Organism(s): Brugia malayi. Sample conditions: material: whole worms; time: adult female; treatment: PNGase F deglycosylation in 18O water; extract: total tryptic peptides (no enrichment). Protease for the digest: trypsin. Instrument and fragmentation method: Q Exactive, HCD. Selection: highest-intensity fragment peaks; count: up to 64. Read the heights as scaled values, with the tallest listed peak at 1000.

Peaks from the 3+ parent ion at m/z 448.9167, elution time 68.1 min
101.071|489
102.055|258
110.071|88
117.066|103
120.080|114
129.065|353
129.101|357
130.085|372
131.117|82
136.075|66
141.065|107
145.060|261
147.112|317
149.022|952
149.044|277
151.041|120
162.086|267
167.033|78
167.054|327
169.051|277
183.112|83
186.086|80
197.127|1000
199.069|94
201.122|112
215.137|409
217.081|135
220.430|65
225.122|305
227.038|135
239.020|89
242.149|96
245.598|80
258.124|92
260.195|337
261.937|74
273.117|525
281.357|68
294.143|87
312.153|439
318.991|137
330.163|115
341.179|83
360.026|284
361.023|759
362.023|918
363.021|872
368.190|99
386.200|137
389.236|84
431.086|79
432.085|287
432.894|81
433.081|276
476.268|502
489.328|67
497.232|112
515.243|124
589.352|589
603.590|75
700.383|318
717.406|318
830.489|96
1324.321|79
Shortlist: {"ELSGQLQLSEIK": 0.99}
Mods: none
Precursor mass error: -1.0 ppm
Protein match: Major antigen (Bma-lfi-1.2, A0A4E9EQ38)
Protein positions: 1722-1733
Taxon: Brugia malayi
Neutral mass: 1343.728 Da
Order taken from the database: E1-S3, G4-Q5
Explained peaks:
m/z 589.352: y5
m/z 273.117: int. SGQ
m/z 476.268: y4
m/z 101.071: immonium Q
m/z 312.153: b3-H2O
m/z 215.137: a2
m/z 130.085: y1-NH3
m/z 129.101: y1-H2O
m/z 260.195: y2
m/z 700.383: y6-NH3
m/z 717.406: y6
m/z 147.112: y1
m/z 225.122: b2-H2O
m/z 102.055: a1
m/z 386.200: int. LSGQ
m/z 515.243: b5
m/z 330.163: b3
m/z 497.232: b5-H2O
m/z 830.489: y7
m/z 389.236: y3